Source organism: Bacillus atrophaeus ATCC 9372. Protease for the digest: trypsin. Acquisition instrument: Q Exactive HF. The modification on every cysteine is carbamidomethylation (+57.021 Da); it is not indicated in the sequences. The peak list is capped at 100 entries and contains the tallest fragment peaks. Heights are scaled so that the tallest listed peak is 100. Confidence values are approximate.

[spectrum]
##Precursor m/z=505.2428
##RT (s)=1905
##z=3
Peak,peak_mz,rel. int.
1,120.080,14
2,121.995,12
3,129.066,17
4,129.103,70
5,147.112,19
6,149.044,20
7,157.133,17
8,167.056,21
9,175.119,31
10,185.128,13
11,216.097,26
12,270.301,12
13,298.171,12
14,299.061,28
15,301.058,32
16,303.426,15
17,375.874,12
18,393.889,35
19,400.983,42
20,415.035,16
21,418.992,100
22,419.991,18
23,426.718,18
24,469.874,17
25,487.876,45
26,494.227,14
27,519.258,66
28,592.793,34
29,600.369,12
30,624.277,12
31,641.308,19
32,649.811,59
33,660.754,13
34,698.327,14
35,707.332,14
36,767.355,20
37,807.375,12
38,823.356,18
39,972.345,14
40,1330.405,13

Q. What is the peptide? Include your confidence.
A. TNNFGQAGETYRR, high, 99%

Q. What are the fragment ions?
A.
Imm-F: 120.080
y1+: 175.119
b2+: 216.097
y4++: 298.171
y7++: 426.718
y9++: 519.258
y10++: 592.793
y11++: 649.811
y12-NH3++: 698.327

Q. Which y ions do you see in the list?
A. y1, y4, y7, y9, y10 and y11.

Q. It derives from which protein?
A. Catalase (BATR1942_17275, A0ABM5M2Q5), residues 454 to 466.